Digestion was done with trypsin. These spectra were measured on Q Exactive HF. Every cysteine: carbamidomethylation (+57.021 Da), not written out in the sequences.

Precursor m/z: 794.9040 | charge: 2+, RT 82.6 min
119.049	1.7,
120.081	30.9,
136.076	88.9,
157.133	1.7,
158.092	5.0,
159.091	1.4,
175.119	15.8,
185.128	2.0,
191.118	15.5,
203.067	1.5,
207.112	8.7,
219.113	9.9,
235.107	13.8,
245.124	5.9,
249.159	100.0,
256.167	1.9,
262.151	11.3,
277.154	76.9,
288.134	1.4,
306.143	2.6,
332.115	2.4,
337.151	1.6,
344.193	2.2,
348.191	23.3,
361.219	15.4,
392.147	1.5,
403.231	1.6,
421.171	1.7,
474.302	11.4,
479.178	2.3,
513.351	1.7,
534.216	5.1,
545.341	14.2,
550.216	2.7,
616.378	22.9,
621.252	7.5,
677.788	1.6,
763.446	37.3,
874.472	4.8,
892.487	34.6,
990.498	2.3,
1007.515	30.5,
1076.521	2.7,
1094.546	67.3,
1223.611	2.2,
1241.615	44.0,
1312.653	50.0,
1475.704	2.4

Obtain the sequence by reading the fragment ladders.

Given a precursor m/z of 794.9040 and a charge of 2+, the neutral mass equals 1587.793 Da.

y-ion series, C-terminus onward, starting at 19.018 (water plus a proton):
y1 175.119: +156.101 = R
y2 262.151: +87.032 = S
y3 361.219: +99.068 = V
y4 474.302: +113.083 = L/I
y5 545.341: +71.039 = A
y6 616.378: +71.037 = A
y7 763.446: +147.068 = F
y8 892.487: +129.041 = E
y9 1007.515: +115.028 = D
y10 1094.546: +87.031 = S
y11 1241.615: +147.069 = F
y12 1312.653: +71.038 = A
y13 1475.704: +163.051 = Y
MH+ minus the last y ion: 113.10 = L/I

Stepping through the b ions from the N-terminus, beginning from a proton (1.007):
b2 277.154: +276.147 = maybe L/I + Y; order not shown
b3 348.191: +71.037 = A

LYAFSDEFAAIVSR is the matched peptide, and its calculated mass is 1587.793 Da. Note that the steps do not separate L from I.

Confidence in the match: secure, 99%
Fragment assignments: {"120.081": "F immonium", "136.076": "Y immonium", "157.133": "internal-AI-CO", "158.092": "y1-NH3", "175.119": "y1", "185.128": "internal-AI", "191.118": "internal-AF-CO", "203.067": "internal-SD", "207.112": "internal-YA-CO", "219.113": "internal-AF", "235.107": "internal-YA", "245.124": "y2-NH3", "249.159": "a2", "256.167": "internal-AAI", "262.151": "y2", "277.154": "b2", "288.134": "internal-AFS-H2O", "306.143": "internal-AFS", "344.193": "y3-NH3", "348.191": "b3", "361.219": "y3", "392.147": "internal-DEF", "403.231": "internal-FAAI", "421.171": "internal-AFSD", "474.302": "y4", "479.178": "internal-FSDE", "545.341": "y5", "616.378": "y6", "763.446": "y7", "874.472": "y8-H2O", "892.487": "y8", "1007.515": "y9", "1094.546": "y10", "1223.611": "y11-H2O", "1241.615": "y11", "1312.653": "y12", "1475.704": "y13"}